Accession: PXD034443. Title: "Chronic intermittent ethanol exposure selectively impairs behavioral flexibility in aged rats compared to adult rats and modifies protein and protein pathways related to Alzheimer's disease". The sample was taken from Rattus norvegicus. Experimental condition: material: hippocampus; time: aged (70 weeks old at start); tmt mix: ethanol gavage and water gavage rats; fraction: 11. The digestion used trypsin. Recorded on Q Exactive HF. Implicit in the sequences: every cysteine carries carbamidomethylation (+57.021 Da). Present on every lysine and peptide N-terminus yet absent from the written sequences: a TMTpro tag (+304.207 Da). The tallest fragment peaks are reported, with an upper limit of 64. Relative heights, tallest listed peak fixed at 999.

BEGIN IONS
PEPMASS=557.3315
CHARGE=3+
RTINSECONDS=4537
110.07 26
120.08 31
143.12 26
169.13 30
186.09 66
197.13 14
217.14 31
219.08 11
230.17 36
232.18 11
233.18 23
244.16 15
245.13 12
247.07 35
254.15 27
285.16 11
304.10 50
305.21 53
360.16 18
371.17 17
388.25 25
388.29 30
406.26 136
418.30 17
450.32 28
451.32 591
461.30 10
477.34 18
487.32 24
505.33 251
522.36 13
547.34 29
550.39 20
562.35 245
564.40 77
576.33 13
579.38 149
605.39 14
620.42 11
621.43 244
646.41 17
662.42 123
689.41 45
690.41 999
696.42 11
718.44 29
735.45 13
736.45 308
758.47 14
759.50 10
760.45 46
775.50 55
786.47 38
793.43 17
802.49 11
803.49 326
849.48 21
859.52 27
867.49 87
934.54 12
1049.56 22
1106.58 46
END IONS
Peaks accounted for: y1 +K 451.32; y2 +L 564.40; y3 +G 621.43; y4 +D 736.45; y5 +M 867.49; b1 +T 406.26; b2 +V 505.33; b3 +G 562.35; b4 +Q 690.41; b5 +L 803.49; b6 +M 934.54; b7 +D 1049.56; b8 +G 1106.58; y4-H2O 718.44; y5-H2O 849.48; b2-H2O 487.32; b5-NH3 786.47; a2 477.34; a4 662.42; a5 775.50; int. GQ 186.09; int. LM-CO 217.14; int. MD-CO 219.08; int. LM 245.13; int. MD 247.07; int. VGQ 285.16; int. MDG 304.10; int. LMD 360.16; intact tag 305.21
Suggested sequence: TVGQLMDGLK
Conf.: confident
Mods: only the fixed ones | Precursor mass error: -0.2 ppm | Explained intensity: 83% | Protein match: Autotaxin (Enpp2, Q64610) | Residues: 334-343 | Measured neutral mass: 1668.973 Da | Order taken from the database: none